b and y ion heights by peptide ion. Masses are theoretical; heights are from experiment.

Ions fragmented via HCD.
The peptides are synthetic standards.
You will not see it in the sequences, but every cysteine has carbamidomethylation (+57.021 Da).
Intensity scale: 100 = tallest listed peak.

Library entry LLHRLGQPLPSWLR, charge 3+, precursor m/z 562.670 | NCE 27
Ion at 175.119, int. 3 = y1
Ion at 227.175, int. 4 = b2
Ion at 329.687, int. 14 = y5(2+)
Ion at 364.234, int. 2 = b3
Ion at 409.753, int. 41 = b7(2+)
Ion at 434.756, int. 6 = y7(2+)
Ion at 458.280, int. 32 = b8(2+)
Ion at 514.822, int. 26 = b9(2+)
Ion at 561.314, int. 4 = y4
Ion at 633.419, int. 1 = b5
Ion at 658.367, int. 100 = y5
Ion at 661.888, int. 6 = y11(2+)
Ion at 690.441, int. 2 = b6
Ion at 730.418, int. 37 = y12(2+)
Ion at 771.451, int. 3 = y6
Ion at 786.960, int. 5 = y13(2+)
Ion at 818.500, int. 25 = b7
Ion at 868.504, int. 15 = y7
Ion at 1028.636, int. 3 = b9

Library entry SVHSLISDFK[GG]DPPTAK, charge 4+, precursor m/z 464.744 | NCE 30
Ion at 147.113, int. 24 = y1
Ion at 187.108, int. 2 = b2
Ion at 218.150, int. 8 = y2
Ion at 257.155, int. 12 = y5(2+)
Ion at 319.198, int. 9 = y3
Ion at 324.167, int. 14 = b3
Ion at 411.199, int. 22 = b4
Ion at 416.250, int. 27 = y4
Ion at 435.738, int. 6 = y7(2+)
Ion at 509.272, int. 4 = y8(2+)
Ion at 513.303, int. 100 = y5
Ion at 524.283, int. 23 = b5
Ion at 610.301, int. 5 = y10(2+)
Ion at 628.330, int. 10 = y6
Ion at 637.367, int. 9 = b6
Ion at 839.426, int. 5 = b8
Ion at 870.468, int. 4 = y7

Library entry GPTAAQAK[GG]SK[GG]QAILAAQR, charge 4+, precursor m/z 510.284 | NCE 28
Ion at 155.081, int. 10 = b2
Ion at 175.119, int. 6 = y1
Ion at 187.611, int. 1 = y3(2+)
Ion at 223.130, int. 3 = y4(2+)
Ion at 256.129, int. 6 = b3
Ion at 279.672, int. 11 = y5(2+)
Ion at 303.178, int. 7 = y2
Ion at 327.166, int. 4 = b4
Ion at 336.214, int. 1 = y6(2+)
Ion at 374.215, int. 34 = y3
Ion at 398.203, int. 5 = b5
Ion at 445.252, int. 87 = y4
Ion at 494.267, int. 2 = b13(3+)
Ion at 526.262, int. 5 = b6
Ion at 547.645, int. 2 = y13(3+)
Ion at 558.336, int. 100 = y5
Ion at 571.324, int. 2 = y14(3+)
Ion at 597.299, int. 5 = b7
Ion at 600.346, int. 7 = y10(2+)
Ion at 628.685, int. 3 = y16(3+)
Ion at 648.836, int. 4 = b11(2+)
Ion at 671.420, int. 13 = y6
Ion at 684.355, int. 19 = b12(2+)
Ion at 721.415, int. 4 = y11(2+)
Ion at 740.897, int. 13 = b13(2+)
Ion at 742.457, int. 7 = y7
Ion at 756.934, int. 6 = y12(2+)
Ion at 820.963, int. 1 = y13(2+)
Ion at 839.437, int. 5 = b8
Ion at 870.516, int. 2 = y8
Ion at 926.469, int. 2 = b9

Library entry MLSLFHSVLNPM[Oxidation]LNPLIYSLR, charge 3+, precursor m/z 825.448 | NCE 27
Ion at 175.119, int. 7 = y1
Ion at 245.132, int. 5 = b2
Ion at 375.235, int. 6 = y3
Ion at 431.263, int. 20 = y7(2+)
Ion at 488.285, int. 3 = y8(2+)
Ion at 538.298, int. 20 = y4
Ion at 571.805, int. 12 = b10(2+)
Ion at 620.331, int. 12 = b11(2+)
Ion at 651.382, int. 15 = y5
Ion at 666.871, int. 70 = y11(2+)
Ion at 693.849, int. 18 = b12(2+)
Ion at 723.892, int. 4 = y12(2+)
Ion at 729.375, int. 5 = b6
Ion at 750.391, int. 7 = b13(2+)
Ion at 764.466, int. 5 = y6
Ion at 807.413, int. 12 = b14(2+)
Ion at 816.407, int. 10 = b7
Ion at 861.519, int. 100 = y7
Ion at 912.481, int. 4 = b16(2+)
Ion at 915.476, int. 11 = b8
Ion at 975.562, int. 43 = y8
Ion at 1028.560, int. 17 = b9
Ion at 1088.646, int. 21 = y9
Ion at 1115.606, int. 6 = y19(2+)
Ion at 1142.603, int. 67 = b10
Ion at 1332.734, int. 5 = y11
Ion at 1386.691, int. 5 = b12
Ion at 1499.775, int. 5 = b13
Ion at 1613.818, int. 5 = b14

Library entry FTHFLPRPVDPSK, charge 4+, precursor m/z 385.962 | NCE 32
Ion at 147.113, int. 29 = y1
Ion at 166.102, int. 4 = y3(2+)
Ion at 193.595, int. 2 = b3(2+)
Ion at 234.145, int. 38 = y2
Ion at 249.123, int. 1 = b2
Ion at 299.171, int. 1 = y8(3+)
Ion at 331.198, int. 100 = y3
Ion at 386.182, int. 51 = b3
Ion at 431.575, int. 4 = y11(3+)
Ion at 448.253, int. 19 = y8(2+)
Ion at 450.248, int. 2 = b7(2+)
Ion at 465.258, int. 3 = y12(3+)
Ion at 498.774, int. 3 = b8(2+)
Ion at 504.795, int. 3 = y9(2+)
Ion at 533.251, int. 7 = b4
Ion at 578.330, int. 8 = y10(2+)
Ion at 605.822, int. 4 = b10(2+)
Ion at 642.346, int. 4 = y6
Ion at 646.335, int. 2 = b5
Ion at 895.500, int. 5 = y8